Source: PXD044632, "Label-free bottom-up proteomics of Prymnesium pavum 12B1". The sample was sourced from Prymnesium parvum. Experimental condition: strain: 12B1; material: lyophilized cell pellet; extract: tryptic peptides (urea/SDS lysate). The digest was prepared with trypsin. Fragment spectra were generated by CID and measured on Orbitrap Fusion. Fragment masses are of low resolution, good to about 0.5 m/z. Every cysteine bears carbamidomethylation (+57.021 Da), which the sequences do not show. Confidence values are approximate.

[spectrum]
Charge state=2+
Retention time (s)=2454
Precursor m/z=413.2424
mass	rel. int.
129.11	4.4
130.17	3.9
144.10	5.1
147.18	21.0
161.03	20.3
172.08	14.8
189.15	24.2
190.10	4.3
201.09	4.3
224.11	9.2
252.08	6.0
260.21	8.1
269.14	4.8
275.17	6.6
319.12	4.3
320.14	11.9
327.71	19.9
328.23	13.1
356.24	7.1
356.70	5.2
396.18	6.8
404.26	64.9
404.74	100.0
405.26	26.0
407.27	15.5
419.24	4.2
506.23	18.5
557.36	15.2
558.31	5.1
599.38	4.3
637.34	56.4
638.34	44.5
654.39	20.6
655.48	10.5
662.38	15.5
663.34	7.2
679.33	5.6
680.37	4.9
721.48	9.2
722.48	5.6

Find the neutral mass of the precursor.
In daltons, 824.470, from (m/z − 1.00728) × 2.

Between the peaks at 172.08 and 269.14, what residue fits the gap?
Delta = 97.06; match: proline (P) (residue mass 97.05).

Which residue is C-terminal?
Lysine, K.

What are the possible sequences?
NGPPSLIK (prob. 99%)

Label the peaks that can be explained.
  147.18 y1
  260.21 y2
  557.36 y5
  654.39 y6
  327.71 y6²⁺
  172.08 b2
  269.14 b3
  679.33 b7
  129.11 y1-H2O
  252.08 b3-NH3
  662.38 b7-NH3
  144.10 a2
  404.26 parent-H2O²⁺
  558.31 y5 13C
  655.48 y6 13C
  663.34 b7-NH3 13C

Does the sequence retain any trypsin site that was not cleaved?
No, none.

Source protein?
UTP--glucose-1-phosphate uridylyltransferase (AB1Y20_007697, A0AB34IXM8), residues 431 to 438.